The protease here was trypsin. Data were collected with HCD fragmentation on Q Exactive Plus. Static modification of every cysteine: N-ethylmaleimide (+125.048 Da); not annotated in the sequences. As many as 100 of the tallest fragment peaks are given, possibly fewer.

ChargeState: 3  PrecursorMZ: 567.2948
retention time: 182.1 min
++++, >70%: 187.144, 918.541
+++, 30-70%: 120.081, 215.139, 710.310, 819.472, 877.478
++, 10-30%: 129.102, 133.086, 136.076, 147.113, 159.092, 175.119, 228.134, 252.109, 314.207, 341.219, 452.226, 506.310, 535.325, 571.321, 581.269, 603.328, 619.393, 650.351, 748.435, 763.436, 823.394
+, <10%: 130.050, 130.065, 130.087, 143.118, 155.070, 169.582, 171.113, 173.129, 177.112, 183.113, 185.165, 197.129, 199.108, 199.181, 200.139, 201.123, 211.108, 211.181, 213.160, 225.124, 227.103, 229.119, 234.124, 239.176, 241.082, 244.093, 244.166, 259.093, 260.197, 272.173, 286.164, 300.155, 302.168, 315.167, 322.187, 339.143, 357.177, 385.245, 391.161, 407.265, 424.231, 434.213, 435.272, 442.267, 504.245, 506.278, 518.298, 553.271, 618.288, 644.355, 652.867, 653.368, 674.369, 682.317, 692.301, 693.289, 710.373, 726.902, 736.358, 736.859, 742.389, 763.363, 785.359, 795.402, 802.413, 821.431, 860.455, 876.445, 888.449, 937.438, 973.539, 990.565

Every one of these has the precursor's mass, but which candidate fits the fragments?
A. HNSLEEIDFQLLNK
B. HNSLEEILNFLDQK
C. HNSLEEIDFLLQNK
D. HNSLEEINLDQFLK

D.

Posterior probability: 99%
Fragment assignments: [(120.081, "Imm-F"), (129.102, "y1-H2O"), (130.087, "y1-NH3"), (147.113, "y1"), (252.109, "b2"), (260.197, "y2"), (315.167, "internal NSL"), (339.143, "b3"), (341.219, "internal INL"), (357.177, "internal EIN"), (391.161, "internal DQF"), (407.265, "y3"), (424.231, "a4"), (434.213, "b4-H2O"), (452.226, "b4"), (504.245, "internal LDQF"), (518.298, "y4-NH3"), (535.325, "y4"), (553.271, "a5"), (581.269, "b5"), (650.351, "y5"), (682.317, "a6"), (692.301, "b6-H2O"), (693.289, "b6-NH3"), (710.310, "b6"), (763.436, "y6"), (795.402, "a7"), (823.394, "b7"), (860.455, "y7-NH3"), (877.478, "y7"), (937.438, "b8"), (973.539, "y8-NH3"), (990.565, "y8")]
Probably mixed in: TIVAEIAIFR (2+, m/z 566.84): y1 175.119, b2 215.139, b3 314.207, y2 322.187, b4 385.245, y3 435.272, y4 506.310, y5 619.393, y6 748.435, y7 819.472, y8 918.541